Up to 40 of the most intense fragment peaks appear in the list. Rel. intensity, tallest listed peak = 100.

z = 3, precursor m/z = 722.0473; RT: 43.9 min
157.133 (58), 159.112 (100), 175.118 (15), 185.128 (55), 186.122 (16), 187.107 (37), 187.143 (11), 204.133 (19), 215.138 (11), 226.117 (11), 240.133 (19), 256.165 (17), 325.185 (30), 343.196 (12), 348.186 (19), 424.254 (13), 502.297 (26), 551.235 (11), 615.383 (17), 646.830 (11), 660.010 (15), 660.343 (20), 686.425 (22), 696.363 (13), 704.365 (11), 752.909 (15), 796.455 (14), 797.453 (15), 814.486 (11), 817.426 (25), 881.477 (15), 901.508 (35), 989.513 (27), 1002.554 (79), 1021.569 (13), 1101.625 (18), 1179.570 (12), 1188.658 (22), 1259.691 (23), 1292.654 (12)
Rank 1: SVTDKELVLFGRDDQLGSGK
Assignment confidence: confident
Modifications: none; Molecular formula: C93H154N26O33; Calculated monoisotopic mass: 2163.1172 Da; Mass error: +1.3 ppm; Matched intensity: 38%; Cleavages seen: 9 of 19; Measured neutral mass: 2163.120 Da; Residues the ladder does not order: S1-V2, T3-D4, F10-L16, G17-S18, G19-K20
Peaks accounted for:
157.133 58 unknown
159.112 100 a(2)
175.118 15 unknown
185.128 55 unknown
186.122 16 y(2)-H2O
187.107 37 b(2)
187.143 11 unknown
204.133 19 y(2)
215.138 11 unknown
226.117 11 unknown
240.133 19 unknown
256.165 17 unknown
325.185 30 unknown
343.196 12 unknown
348.186 19 y(4)
424.254 13 unknown
502.297 26 unknown
551.235 11 unknown
615.383 17 unknown
646.830 11 y(12)²⁺
660.010 15 y(18)³⁺
660.343 20 y(18)³⁺ isotope
686.425 22 unknown
696.363 13 y(13)²⁺
704.365 11 unknown
752.909 15 y(14)²⁺
796.455 14 unknown
797.453 15 unknown
814.486 11 unknown
817.426 25 y(15)²⁺
881.477 15 y(16)²⁺
901.508 35 unknown
989.513 27 y(18)²⁺
1002.554 79 unknown
1021.569 13 unknown
1101.625 18 unknown
1179.570 12 y(11)
1188.658 22 unknown
1259.691 23 unknown
1292.654 12 y(12)

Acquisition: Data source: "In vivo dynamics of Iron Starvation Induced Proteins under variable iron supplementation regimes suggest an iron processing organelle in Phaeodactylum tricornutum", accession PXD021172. Species of origin: Phaeodactylum tricornutum. Sample conditions: material: cells. The protein sample was treated with trypsin for digestion. Acquired on Q Exactive Plus.